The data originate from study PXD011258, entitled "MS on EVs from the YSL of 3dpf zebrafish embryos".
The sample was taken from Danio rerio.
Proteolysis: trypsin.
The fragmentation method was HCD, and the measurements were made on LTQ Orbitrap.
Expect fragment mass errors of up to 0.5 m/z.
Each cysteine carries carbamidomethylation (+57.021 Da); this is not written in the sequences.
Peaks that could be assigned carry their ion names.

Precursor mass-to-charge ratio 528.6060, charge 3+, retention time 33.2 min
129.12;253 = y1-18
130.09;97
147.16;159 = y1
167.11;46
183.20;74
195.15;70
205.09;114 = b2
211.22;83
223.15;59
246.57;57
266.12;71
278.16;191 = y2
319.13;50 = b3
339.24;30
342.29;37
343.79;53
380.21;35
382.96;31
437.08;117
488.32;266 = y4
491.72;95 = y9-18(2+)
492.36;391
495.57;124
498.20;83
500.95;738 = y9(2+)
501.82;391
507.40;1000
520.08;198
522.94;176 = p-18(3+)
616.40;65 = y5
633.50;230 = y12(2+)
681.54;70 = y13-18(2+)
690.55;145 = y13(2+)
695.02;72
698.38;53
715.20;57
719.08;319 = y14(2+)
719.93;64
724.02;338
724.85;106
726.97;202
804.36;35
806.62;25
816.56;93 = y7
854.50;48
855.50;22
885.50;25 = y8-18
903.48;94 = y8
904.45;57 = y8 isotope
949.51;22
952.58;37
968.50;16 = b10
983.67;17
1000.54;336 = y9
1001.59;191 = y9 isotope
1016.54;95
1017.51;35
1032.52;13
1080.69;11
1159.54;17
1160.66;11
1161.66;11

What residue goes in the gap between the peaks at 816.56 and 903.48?
The distance between the peaks is 86.92, which fits the residue mass of serine (S), 87.03.

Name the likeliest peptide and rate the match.
M(ox)GNAGHPSSLKPIMK
Confidence: almost certain